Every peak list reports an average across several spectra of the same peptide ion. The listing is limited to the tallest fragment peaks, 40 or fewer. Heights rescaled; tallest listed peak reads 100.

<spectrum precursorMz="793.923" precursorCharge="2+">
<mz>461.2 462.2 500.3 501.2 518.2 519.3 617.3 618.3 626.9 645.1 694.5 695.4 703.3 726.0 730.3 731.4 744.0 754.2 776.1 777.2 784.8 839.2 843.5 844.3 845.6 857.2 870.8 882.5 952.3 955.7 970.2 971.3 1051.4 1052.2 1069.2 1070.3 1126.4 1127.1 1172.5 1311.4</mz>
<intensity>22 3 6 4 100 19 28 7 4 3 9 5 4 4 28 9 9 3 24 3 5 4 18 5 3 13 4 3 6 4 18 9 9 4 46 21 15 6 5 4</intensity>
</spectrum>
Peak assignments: 461.2 = y4+, 518.2 = y5+, 617.3 = y6+, 730.3 = y7+, 843.5 = y8+, 1172.5 = y11+, 645.1 = b6+, 857.2 = b8+, 970.2 = b9+, 1069.2 = b10+, 1126.4 = b11+, 1311.4 = b13+, 839.2 = b8-H2O+, 952.3 = b9-H2O+, 1051.4 = b10-H2O+, 744.0 = b7+ or y14++, 784.8 = precursor-H2O++, 462.2 = y4+ isotope, 519.3 = y5+ isotope, 618.3 = y6+ isotope, 731.4 = y7+ isotope, 971.3 = b9+ isotope, 1070.3 = b10+ isotope
Sequence: VSDIDDVILVGGQTR [very strong]
Modified residues: none; Molecular formula: C67H115N19O25; Theoretical neutral mass: 1585.8312 Da; Bond coverage: 8 of 14; Protein: Chaperone protein DnaK (dnaK, P0A6Y8); Location: 331-345; Species: Escherichia coli; Stretches of unproven order: V1-I4, G12-Q13, T14-R15

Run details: In terms of species, the sample is from Escherichia coli. Ion dissociation was performed by CID. Fragment tolerance: 0.5 m/z.